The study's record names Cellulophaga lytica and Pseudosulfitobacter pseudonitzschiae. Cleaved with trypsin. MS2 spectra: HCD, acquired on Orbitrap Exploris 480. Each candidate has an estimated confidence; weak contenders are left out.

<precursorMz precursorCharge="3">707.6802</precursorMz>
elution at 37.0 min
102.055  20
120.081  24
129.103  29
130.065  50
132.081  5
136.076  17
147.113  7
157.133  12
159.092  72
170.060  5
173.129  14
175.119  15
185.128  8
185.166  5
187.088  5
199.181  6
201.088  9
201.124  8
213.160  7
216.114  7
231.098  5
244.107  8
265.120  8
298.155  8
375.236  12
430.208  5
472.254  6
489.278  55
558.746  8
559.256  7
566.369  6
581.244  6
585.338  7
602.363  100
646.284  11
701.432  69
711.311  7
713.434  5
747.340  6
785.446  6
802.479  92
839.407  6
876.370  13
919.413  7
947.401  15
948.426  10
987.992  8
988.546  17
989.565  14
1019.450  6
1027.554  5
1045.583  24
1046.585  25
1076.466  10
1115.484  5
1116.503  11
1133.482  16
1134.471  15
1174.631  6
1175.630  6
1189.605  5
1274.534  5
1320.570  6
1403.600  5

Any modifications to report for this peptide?
No, none.

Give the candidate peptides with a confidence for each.
1) WKDSETEAEGWTVINSLR (99%)

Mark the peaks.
{"175.119": "y1", "375.236": "y3", "489.278": "y4", "602.363": "y5", "701.432": "y6", "802.479": "y7", "988.546": "y8", "1045.583": "y9", "1174.631": "y10", "430.208": "b3", "646.284": "b5", "747.340": "b6", "876.370": "b7", "947.401": "b8", "1076.466": "b9", "1133.482": "b10", "472.254": "y4-17", "585.338": "y5-17", "785.446": "y7-17", "1027.554": "y9-18", "298.155": "b2-17", "1115.484": "b10-18", "1403.600": "b12-17", "919.413": "a8", "173.129": "internal TV-28", "185.166": "internal VI-28", "201.088": "internal EA", "201.124": "internal TV", "213.160": "internal VI", "216.114": "internal GW-28", "231.098": "internal ET", "244.107": "internal GW", "102.055": "imm. E", "159.092": "imm. W", "1046.585": "y9+i", "1175.630": "y10+i"}

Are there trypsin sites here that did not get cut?
Cleavage was missed after K2, for a total of 1.

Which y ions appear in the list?
y1, y3, y4, y5, y6, y7, y8, y9 and y10.

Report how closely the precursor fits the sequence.
We calculate m/z 707.6798, so the error is +0.6 ppm.

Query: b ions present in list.
b3, b5, b6, b7, b8, b9 and b10.